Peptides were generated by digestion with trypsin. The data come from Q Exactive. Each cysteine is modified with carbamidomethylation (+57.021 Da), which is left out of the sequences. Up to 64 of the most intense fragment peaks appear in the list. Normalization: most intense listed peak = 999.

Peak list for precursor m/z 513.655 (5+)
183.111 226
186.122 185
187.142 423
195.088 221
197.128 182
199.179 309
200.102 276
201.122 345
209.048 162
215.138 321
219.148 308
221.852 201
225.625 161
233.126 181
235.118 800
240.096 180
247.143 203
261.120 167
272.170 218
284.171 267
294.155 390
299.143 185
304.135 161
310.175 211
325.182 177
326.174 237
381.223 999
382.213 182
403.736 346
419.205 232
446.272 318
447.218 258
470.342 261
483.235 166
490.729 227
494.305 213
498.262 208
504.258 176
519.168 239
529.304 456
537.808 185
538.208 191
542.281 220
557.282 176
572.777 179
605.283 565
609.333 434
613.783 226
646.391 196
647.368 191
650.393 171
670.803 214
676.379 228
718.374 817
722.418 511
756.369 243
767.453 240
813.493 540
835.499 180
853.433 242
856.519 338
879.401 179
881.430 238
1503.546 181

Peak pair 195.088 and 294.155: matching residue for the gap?
The residue mass of valine (V) is 99.068, which matches the gap of 99.067.

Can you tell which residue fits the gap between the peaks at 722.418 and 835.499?
The spacing of 113.081 matches leucine or isoleucine (L/I), whose residue mass is 113.084.

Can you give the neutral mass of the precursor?
2563.239 Da [(m/z − 1.00728) × 5].

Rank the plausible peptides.
HGVM[+15.9949]TTIHSYTNDQQLLDLPHK (0.99)

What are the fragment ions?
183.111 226 n/a
186.122 185 n/a
187.142 423 n/a
195.088 221 b2
197.128 182 n/a
199.179 309 n/a
200.102 276 n/a
201.122 345 n/a
209.048 162 n/a
215.138 321 n/a
219.148 308 n/a
221.852 201 n/a
225.625 161 n/a
233.126 181 n/a
235.118 800 n/a
240.096 180 n/a
247.143 203 n/a
261.120 167 n/a
272.170 218 n/a
284.171 267 y2
294.155 390 b3
299.143 185 n/a
304.135 161 n/a
310.175 211 n/a
325.182 177 n/a
326.174 237 n/a
381.223 999 y3
382.213 182 n/a
403.736 346 n/a
419.205 232 n/a
446.272 318 n/a
447.218 258 b8 2+
470.342 261 n/a
483.235 166 n/a
490.729 227 b9 2+
494.305 213 y4
498.262 208 n/a
504.258 176 n/a
519.168 239 n/a
529.304 456 n/a
537.808 185 n/a
538.208 191 n/a
542.281 220 n/a
557.282 176 n/a
572.777 179 n/a
605.283 565 n/a
609.333 434 y5
613.783 226 b11-H2O 2+
646.391 196 n/a
647.368 191 n/a
650.393 171 n/a
670.803 214 b12-H2O 2+
676.379 228 n/a
718.374 817 n/a
722.418 511 y6
756.369 243 b7
767.453 240 n/a
813.493 540 n/a
835.499 180 y7
853.433 242 n/a
856.519 338 n/a
879.401 179 n/a
881.430 238 n/a
1503.546 181 n/a

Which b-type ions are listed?
b2, b3, b7, b8 and b9.

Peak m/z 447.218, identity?
The peak at m/z 447.218 is the ion b8 2+, which here means the first 8 residues (HGVMTTIH), charge 2+.